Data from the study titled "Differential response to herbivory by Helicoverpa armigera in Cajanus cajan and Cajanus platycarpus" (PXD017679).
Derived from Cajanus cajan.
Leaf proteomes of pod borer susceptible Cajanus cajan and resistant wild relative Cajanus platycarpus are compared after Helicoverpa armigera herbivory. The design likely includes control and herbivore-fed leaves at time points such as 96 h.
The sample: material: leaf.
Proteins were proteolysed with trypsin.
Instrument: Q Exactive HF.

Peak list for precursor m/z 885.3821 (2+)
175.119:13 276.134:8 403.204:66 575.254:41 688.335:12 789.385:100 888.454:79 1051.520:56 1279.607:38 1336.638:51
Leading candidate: ADSC[Carbamidomethyl]GPMYVTIGDGGNR 99%
Calculated monoisotopic mass: 1768.7509 Da; Error: -0.7 ppm; Matched intensity: 98%; Bond coverage: 9 of 16; Protein's organism: Cajanus cajan; Stretches of unproven order: A1-C4, P6-M7, G12-D13, G14-N16
What each peak is: 175.119: y1+, 403.204: y4+, 575.254: y6+, 688.335: y7+, 789.385: y8+, 888.454: y9+, 1051.520: y10+, 1279.607: y12+, 1336.638: y13+